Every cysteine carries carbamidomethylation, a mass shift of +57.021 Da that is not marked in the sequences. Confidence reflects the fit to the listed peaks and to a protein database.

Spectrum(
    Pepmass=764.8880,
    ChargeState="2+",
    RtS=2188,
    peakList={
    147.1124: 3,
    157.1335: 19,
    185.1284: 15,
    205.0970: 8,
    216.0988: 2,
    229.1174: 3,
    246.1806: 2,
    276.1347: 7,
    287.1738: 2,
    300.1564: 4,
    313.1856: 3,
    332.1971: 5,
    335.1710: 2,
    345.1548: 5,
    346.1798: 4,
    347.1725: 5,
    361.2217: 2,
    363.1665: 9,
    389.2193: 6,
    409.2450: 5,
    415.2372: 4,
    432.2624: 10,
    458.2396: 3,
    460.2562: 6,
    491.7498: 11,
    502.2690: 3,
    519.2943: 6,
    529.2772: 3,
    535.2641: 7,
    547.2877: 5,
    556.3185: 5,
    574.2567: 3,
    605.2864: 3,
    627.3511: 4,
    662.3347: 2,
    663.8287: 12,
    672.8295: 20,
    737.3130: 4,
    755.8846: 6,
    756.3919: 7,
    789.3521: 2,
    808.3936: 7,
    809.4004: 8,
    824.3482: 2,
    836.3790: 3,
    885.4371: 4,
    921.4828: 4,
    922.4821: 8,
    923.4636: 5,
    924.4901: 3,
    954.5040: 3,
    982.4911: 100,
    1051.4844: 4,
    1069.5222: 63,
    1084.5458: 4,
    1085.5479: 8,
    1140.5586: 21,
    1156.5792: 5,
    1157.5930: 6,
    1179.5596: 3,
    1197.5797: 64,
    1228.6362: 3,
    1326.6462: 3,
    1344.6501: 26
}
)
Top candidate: ALFGASPEEAFYVK, 99%
PTMs: none; Precursor mass error: +0.3 ppm; Intensity explained: 79%; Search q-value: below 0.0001; Source protein: Phage tail sheath protein (FEAC_28460, A0A0D8FR14); Position in protein: 465-478; Protein's organism: Ferrimicrobium acidiphilum; Observed mass: 1527.761 Da; Termini: one end was not made by the enzyme; Residues whose order the peaks leave open: A1-L2
Annotation:
- y1, 147.11
- a2, 157.13
- b2, 185.13
- int(FG), 205.10
- int(GAS), 216.10
- y2, 246.18
- int(FGA), 276.13
- b3, 332.20
- a4, 361.22
- int(FGAS), 363.17
- b4, 389.22
- y3, 409.25
- a5, 432.26
- b5, 460.26
- y8^2+, 491.75
- a6, 519.29
- b6-H2O, 529.28
- y9^2+, 535.26
- b6, 547.29
- y4, 556.32
- y5, 627.35
- y12-H2O^2+, 663.83
- y12^2+, 672.83
- int(PEEAFY), 737.31
- p-H2O^2+, 755.88
- y6, 756.39
- y7, 885.44
- y8, 982.49
- y9, 1069.52
- y10, 1140.56
- y11-H2O, 1179.56
- y11, 1197.58
- y12-H2O, 1326.65
- y12, 1344.65

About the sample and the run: The sample was sourced from Ferrimicrobium acidiphilum DSM 19497. Sample details: strain: DSM 19497; material: cells. Enzyme: trypsin. Recorded with HCD fragmentation (instrument: Orbitrap Fusion).